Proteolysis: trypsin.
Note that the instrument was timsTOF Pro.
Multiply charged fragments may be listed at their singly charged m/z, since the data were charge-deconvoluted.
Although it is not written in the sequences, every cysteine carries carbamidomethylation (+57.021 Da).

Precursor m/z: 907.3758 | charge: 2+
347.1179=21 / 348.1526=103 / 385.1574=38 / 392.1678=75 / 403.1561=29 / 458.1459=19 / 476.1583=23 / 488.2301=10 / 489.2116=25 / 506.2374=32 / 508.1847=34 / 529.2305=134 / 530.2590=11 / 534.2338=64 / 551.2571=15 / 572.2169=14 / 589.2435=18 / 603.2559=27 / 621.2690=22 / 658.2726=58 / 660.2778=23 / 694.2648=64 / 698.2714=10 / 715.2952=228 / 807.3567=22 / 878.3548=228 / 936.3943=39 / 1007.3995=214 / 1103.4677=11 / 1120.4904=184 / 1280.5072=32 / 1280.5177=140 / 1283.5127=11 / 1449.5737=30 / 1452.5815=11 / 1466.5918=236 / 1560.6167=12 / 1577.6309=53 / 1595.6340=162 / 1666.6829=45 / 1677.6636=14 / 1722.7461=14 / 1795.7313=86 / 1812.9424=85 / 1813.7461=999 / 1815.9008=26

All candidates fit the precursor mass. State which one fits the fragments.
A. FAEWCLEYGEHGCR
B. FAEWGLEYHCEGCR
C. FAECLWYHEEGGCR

Option A.

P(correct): 99%
Fragment annotation:
347.1179	internal WC
348.1526	b3
392.1678	y3
458.1459	internal EWC-H2O
476.1583	internal EWC
506.2374	a4
529.2305	y4
534.2338	b4
589.2435	internal EWCL
658.2726	y5
694.2648	b5
698.2714	y6-NH3
715.2952	y6
807.3567	b6
878.3548	y7
936.3943	b7
1007.3995	y8
1103.4677	y9-NH3
1120.4904	y9
1280.5177	y10
1449.5737	y11-NH3
1466.5918	y11
1577.6309	y12-H2O
1595.6340	y12
1666.6829	y13
1813.7461	prec